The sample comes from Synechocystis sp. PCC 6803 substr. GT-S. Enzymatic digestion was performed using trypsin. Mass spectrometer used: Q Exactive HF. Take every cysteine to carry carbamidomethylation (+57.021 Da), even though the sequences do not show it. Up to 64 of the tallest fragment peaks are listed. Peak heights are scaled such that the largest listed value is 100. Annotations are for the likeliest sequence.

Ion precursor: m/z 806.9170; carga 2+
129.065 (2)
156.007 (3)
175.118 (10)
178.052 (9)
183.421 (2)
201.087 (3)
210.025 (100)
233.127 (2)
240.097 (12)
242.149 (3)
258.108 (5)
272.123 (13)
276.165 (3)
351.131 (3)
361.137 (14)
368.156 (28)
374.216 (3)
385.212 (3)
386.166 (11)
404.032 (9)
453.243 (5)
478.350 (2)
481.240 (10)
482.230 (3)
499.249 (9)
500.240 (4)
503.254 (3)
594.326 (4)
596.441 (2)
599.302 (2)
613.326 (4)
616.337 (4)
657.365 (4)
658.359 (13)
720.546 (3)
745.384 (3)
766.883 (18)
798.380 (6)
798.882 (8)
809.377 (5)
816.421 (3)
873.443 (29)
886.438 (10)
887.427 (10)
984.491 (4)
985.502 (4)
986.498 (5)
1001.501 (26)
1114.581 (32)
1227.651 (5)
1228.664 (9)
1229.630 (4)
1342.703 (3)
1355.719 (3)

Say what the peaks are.
y(10)	1114.581
y(8)	873.443
b(3)-H2O	368.156
y(9)	1001.501
b(2)-H2O	240.097
b(3)	386.166
b(4)-H2O	481.240
y(1)	175.118
b(4)	499.249
y(11)	1227.651
b(2)	258.108
y(5)	616.337
b(5)-H2O	594.326
int. QI	242.149
y(4)	503.254
b(4)-NH3	482.230
y(6)	745.384
y(3)	374.216
int. AE	201.087
y(7)	816.421
y(12)	1355.719
int. GA	129.065

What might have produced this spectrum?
{"EQQILQGAELEAQR": 0.99}

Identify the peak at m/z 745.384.
The peak at m/z 745.384 belongs to y(6), i.e. the last 6 residues (ELEAQR), charge 1+.

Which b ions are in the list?
b2, b3 and b4.

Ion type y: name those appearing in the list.
y1, y3, y4, y5, y6, y7, y8, y9, y10, y11 and y12.